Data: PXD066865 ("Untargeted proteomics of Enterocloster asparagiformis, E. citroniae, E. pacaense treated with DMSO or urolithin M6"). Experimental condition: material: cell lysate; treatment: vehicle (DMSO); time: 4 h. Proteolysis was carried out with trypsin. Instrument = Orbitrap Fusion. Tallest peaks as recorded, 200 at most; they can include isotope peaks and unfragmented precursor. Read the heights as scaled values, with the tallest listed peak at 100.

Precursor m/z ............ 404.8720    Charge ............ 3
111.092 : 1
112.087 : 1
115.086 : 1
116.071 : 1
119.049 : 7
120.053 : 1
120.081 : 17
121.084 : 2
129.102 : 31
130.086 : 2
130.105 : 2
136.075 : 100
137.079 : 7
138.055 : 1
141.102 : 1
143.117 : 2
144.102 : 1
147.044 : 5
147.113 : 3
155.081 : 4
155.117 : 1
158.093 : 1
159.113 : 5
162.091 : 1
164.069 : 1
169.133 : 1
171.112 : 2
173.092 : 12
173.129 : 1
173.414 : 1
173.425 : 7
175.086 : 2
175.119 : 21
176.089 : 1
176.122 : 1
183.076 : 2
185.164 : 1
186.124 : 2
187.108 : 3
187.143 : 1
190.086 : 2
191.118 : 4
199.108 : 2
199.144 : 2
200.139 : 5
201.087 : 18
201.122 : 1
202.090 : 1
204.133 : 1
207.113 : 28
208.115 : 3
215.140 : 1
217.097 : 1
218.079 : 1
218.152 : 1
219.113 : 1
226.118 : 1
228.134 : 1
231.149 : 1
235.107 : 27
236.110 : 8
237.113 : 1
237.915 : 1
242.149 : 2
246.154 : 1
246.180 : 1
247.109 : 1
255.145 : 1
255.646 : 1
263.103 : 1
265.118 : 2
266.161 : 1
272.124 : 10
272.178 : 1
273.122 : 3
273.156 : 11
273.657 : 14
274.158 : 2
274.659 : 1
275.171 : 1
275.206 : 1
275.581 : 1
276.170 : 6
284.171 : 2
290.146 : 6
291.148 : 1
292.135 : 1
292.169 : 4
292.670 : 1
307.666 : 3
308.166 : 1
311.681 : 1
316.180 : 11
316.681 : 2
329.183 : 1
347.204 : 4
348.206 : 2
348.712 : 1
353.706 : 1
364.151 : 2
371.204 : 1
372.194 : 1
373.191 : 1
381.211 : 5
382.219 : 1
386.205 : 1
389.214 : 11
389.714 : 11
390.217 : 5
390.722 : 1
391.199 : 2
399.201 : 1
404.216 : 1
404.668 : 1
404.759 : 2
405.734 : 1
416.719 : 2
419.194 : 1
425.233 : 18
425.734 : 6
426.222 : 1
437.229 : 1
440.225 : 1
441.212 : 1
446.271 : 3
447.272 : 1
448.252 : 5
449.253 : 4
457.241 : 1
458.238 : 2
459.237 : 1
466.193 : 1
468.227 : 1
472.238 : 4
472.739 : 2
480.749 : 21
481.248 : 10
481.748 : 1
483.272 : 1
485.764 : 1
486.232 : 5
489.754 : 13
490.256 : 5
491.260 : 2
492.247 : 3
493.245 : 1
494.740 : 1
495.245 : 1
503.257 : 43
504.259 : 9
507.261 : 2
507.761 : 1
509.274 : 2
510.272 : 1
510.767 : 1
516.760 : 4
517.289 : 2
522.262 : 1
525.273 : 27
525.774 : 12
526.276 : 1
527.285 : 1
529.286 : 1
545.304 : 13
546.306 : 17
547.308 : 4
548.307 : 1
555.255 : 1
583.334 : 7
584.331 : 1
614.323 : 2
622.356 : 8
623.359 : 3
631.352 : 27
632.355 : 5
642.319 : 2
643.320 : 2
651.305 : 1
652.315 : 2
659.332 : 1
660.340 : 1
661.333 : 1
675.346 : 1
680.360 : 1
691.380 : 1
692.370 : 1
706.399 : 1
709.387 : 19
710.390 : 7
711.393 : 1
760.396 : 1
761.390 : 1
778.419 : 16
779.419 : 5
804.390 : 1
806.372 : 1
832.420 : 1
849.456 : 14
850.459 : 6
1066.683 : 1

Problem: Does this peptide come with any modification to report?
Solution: Nope.

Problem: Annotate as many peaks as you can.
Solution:
Y immonium	136.075
y4	503.257
a2	207.113
y5	631.352
y9^2+	525.273
b2	235.107
y1	175.119
y8-H2O^2+	480.749
internal-AE	201.087
y7^2+	425.233
F immonium	120.081
y6	778.419
y7	849.456
y8^2+	489.754
y9^2+ 13C	525.774
internal-AE-CO	173.092
y6^2+	389.714
y3	389.214
y5^2+	316.180
y8-H2O^2+ 13C	481.248
internal-AEA	272.124
y4 13C	504.259
b2 13C	236.110
Y immonium 13C	137.079
internal-FK	276.170
y7^2+ 13C	425.734
y2	290.146
y7 13C	850.459
internal-FKN	390.217
y5 13C	632.355
y6 13C	779.419
y8^2+ 13C	490.256
y4-NH3	486.232
internal-AF-CO	191.118
y9-NH3^2+	516.760
y5-NH3^2+	307.666
a2 13C	208.115
y2-NH3	273.122
y7-NH3^2+	416.719
y5^2+ 13C	316.681
y5-NH3	614.323
internal-AE-H2O	183.076
b3	364.151
F immonium 13C	121.084
internal-AF	219.113
internal-AE 13C	202.090
y1-NH3	158.093
y8-H2O^2+ 13C2	481.748
y9^2+ 13C2	526.276
y6-NH3	761.390
y1 13C	176.122
y2 13C	291.148
y5-NH3^2+ 13C	308.166
internal-AEAF	419.194
b2-H2O	217.097
internal-KNVD	457.241
y3-H2O	371.204
b2 13C2	237.113
R-NH3 immonium	112.087

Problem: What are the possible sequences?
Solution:
1) YAEAFKNVDR [high]

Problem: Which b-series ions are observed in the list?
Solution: b2 and b3.